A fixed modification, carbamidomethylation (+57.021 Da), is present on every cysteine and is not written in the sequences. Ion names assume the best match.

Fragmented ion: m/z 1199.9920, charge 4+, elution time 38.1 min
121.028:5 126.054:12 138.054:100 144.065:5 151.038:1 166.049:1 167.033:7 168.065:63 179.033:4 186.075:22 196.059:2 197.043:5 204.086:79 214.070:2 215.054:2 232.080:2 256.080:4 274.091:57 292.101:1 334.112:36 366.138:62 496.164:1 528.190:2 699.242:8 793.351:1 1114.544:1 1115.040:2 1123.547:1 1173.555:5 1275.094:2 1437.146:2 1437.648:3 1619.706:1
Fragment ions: no assignments
Peptide matches: no peptide assigned

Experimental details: The sample was obtained from Equus caballus. Conditions of this sample: material: pregnant mare serum gonadotropin product; product: company A. Proteolysis was carried out with trypsin. Instrument used: Q Exactive.